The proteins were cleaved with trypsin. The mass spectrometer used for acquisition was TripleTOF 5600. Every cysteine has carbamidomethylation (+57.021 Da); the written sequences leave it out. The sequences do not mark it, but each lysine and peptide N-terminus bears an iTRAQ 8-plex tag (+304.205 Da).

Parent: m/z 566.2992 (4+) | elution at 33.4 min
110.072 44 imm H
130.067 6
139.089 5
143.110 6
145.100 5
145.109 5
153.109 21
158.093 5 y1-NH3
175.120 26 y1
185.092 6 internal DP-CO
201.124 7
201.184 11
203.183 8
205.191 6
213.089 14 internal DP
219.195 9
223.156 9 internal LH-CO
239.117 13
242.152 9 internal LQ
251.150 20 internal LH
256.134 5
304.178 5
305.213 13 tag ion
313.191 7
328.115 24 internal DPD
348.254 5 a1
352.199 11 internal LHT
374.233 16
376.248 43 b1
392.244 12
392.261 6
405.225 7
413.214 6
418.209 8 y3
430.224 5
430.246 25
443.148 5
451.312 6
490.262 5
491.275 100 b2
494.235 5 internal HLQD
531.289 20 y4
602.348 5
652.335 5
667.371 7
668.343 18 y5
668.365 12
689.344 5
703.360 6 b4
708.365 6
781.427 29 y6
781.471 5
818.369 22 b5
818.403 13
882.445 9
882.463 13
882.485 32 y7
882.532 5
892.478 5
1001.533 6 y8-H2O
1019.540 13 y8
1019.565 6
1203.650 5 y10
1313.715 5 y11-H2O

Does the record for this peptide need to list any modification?
No, none.

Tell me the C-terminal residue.
It is arginine (R).

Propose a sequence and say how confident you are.
ADPDDLQALHTLHLQDR (prob. 0.99)

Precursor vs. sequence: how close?
The calculated value is m/z 566.3000, and the resulting error is -1.3 ppm.

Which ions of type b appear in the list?
b1, b2, b4 and b5.

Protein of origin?
Calpain 5 (CAPN5, A0ABI7YAF7), residues 603 to 619.

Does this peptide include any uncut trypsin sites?
No missed cleavages.